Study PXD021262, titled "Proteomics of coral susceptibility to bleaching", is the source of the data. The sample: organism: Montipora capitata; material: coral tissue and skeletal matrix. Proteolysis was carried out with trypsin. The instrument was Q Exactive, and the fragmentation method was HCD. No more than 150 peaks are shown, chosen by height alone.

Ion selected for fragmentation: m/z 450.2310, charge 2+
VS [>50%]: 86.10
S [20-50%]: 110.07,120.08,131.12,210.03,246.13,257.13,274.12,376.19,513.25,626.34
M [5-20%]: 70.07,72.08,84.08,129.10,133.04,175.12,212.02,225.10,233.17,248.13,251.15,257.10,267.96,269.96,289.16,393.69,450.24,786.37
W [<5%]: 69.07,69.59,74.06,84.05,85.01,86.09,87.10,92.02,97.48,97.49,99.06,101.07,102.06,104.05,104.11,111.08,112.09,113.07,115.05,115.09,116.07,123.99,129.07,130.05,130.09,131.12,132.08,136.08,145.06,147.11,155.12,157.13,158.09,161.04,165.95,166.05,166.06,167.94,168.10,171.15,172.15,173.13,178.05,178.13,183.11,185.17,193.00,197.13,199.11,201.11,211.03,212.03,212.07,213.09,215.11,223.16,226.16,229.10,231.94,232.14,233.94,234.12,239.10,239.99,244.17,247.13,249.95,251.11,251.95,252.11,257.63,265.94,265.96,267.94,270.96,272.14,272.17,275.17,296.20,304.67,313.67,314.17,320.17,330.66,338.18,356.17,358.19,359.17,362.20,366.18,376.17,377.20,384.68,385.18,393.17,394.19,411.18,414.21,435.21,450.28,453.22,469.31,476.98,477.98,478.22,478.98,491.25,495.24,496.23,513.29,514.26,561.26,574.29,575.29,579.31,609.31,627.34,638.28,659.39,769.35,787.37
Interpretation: IC[Carbamidomethyl]IHSGGR
Estimated probability: 0.99
Modified residues: carbamidomethylation on C2 | Formula: C36H62N14O11S | Intensity explained: 57% | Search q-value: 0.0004 | Measured neutral mass: 898.447 Da
Fragment annotation: 86.10 -> L/I immonium; 87.10 -> L/I immonium isotope; 110.07 -> H immonium; 111.08 -> H immonium isotope; 112.09 -> R-NH3 immonium; 115.05 -> int(GG); 133.04 -> C(cam) immonium; 145.06 -> int(SG); 158.09 -> y1-NH3+; 175.12 -> y1+; 215.11 -> y2-NH3+; 223.16 -> int(IH-CO); 225.10 -> int(HS); 232.14 -> y2+; 246.13 -> a2+; 247.13 -> a2+ isotope; 248.13 -> y5-H2O++; 251.15 -> int(IH); 257.13 -> y5++; 257.63 -> y5++ isotope; 272.14 -> y3-NH3+; 274.12 -> b2+; 289.16 -> y3+; 304.67 -> y6-H2O++; 313.67 -> y6++; 314.17 -> y6++ isotope; 320.17 -> int(IHS-H2O); 338.18 -> int(IHS); 358.19 -> y4-H2O+; 359.17 -> y4-NH3+; 376.19 -> y4+; 377.20 -> y4+ isotope; 384.68 -> y7-H2O++; 385.18 -> y7-NH3++; 393.69 -> y7++; 394.19 -> y7++ isotope; 411.18 -> int(C[Carbamidomethyl]IH); 495.24 -> y5-H2O+; 496.23 -> y5-NH3+; 513.25 -> y5+; 514.26 -> y5+ isotope; 609.31 -> y6-NH3+; 626.34 -> y6+; 627.34 -> y6+ isotope; 786.37 -> y7+; 787.37 -> y7+ isotope